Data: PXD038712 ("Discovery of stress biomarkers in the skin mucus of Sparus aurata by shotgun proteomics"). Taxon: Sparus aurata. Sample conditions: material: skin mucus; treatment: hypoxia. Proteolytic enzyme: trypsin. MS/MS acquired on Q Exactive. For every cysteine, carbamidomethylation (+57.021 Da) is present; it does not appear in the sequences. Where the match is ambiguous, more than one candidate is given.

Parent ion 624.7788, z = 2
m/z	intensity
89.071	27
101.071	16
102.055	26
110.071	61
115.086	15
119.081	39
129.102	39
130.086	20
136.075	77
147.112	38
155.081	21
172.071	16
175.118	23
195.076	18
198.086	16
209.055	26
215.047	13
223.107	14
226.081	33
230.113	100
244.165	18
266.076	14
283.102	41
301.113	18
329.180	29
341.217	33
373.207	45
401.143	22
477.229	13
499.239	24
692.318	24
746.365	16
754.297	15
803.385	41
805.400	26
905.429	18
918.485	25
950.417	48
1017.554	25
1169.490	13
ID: [Gln->pyro-Glu]-QNGYGSATNPEK [0.99]
Modifications: cyclisation to pyroglutamate on the N-terminus | Molecular formula: C52H77N15O21 | Monoisotopic mass: 1247.5418 Da | Backbone bonds with an ion: 6 of 11 | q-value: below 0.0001 | Measured neutral mass: 1247.543 Da
Ion assignments: 101.071 -> imm Q, 102.055 -> imm E, 129.102 -> y1-H2O, 130.086 -> y1-NH3, 136.075 -> imm Y, 147.112 -> y1, 198.086 -> a2, 209.055 -> b2-NH3, 226.081 -> b2, 266.076 -> b3-NH3, 283.102 -> b3, 373.207 -> y3, 746.365 -> y7, 803.385 -> y8
Apparently also in the isolation window: TQVILSQSQDK (2+, m/z 623.84): 230.113 -> b2, 329.180 -> b3, 477.229 -> y4, 692.318 -> y6, 805.400 -> y7, 918.485 -> y8, 1017.554 -> y9